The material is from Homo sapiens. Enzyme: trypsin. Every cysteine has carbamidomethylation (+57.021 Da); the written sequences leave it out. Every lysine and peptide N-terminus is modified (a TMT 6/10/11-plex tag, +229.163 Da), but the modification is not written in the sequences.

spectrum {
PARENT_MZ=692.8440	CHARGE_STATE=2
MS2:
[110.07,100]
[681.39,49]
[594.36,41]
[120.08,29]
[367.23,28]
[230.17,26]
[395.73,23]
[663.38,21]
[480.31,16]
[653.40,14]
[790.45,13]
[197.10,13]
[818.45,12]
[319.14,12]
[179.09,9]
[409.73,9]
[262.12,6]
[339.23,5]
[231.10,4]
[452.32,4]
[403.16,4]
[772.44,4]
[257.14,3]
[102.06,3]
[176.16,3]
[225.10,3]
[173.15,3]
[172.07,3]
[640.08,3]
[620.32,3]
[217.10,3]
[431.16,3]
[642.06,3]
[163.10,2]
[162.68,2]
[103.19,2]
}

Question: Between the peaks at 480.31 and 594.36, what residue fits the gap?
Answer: The two peaks differ by 114.05; this matches asparagine (N), residue mass 114.04.

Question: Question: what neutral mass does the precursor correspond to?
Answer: 1383.673 Da [(m/z − 1.00728) × 2].

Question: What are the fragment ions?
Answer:
y1-H2O: 102.06
imm. H: 110.07
imm. F: 120.08
int(NG): 172.07
int(SH-CO): 197.10
int(SH): 225.10
whole tag: 230.17
y2-H2O: 231.10
int(FN): 262.12
int(FNG): 319.14
a1: 339.23
b1: 367.23
b5 2+: 409.73
a2: 452.32
b2: 480.31
b3: 594.36
a4: 653.40
b4-H2O: 663.38
b4: 681.39
a5: 790.45
b5: 818.45

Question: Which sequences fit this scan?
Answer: HLNSHFNGET (confidence 85%)

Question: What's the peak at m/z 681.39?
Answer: m/z 681.39 is labelled b4, which refers to the first 4 residues (HLNS), charge 1+.